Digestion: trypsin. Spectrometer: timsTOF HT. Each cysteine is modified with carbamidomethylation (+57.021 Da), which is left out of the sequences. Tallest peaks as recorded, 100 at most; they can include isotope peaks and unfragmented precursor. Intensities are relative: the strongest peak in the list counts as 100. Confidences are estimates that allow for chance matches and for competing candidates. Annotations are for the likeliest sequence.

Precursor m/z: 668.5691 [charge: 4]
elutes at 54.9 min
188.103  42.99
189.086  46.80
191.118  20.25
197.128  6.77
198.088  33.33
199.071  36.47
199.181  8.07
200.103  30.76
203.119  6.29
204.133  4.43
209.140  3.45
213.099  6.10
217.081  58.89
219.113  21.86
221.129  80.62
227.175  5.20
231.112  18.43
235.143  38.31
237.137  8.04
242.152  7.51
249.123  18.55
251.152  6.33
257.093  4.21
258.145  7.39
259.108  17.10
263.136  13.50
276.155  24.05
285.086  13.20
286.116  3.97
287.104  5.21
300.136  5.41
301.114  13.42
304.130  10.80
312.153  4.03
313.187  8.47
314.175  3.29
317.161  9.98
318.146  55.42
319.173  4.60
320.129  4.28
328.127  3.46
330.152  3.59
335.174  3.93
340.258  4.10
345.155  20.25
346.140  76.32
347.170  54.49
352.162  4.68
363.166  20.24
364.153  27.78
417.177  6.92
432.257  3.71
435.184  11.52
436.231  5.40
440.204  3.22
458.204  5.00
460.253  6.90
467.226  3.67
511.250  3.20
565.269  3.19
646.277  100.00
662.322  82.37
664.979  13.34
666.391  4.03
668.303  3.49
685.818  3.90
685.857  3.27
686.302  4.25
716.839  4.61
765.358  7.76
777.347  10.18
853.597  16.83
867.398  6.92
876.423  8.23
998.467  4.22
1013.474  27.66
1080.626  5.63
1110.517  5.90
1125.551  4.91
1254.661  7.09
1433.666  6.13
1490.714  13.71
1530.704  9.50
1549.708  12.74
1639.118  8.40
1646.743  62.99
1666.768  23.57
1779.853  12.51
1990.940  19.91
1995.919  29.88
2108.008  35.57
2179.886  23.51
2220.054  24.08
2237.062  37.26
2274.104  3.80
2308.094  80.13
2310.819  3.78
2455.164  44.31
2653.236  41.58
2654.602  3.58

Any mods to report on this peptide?
Yes, it has deamidation on N1.

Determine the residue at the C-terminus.
Arginine, R.

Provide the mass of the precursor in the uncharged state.
2670.247 Da [(m/z − 1.00728) × 4].

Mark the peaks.
y3 436.231
y4 565.269
y5 662.322
y6 777.347
y7 876.423
y8 1013.474
y10 1254.661
y12++ 765.358
y13 1666.768
y14 1779.853
y16 1995.919
y16++ 998.467
y18 2237.062
y19 2308.094
y20 2455.164
b2 217.081
b3 364.153
b4 435.184
y18-NH3 2220.054
y18-NH3++ 1110.517
b2-H2O 199.071
b3-H2O 346.140
b4-H2O 417.177
a2 189.086
internal VDP 312.153
internal AQL 313.187
internal FAQ 347.170
internal HVD 352.162
internal FAQL 460.253

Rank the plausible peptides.
N[Deamidated]TFAQLSELHCDKLHVDPENFR (confidence 85%); or NTFAQ[Deamidated]LSELHCDKLHVDPENFR (confidence 5%)

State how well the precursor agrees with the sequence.
Error in ppm: -0.9 (calculated m/z 668.5697).

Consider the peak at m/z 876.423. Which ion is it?
The m/z 876.423 peak is y7, meaning the last 7 residues (VDPENFR), charge 1+.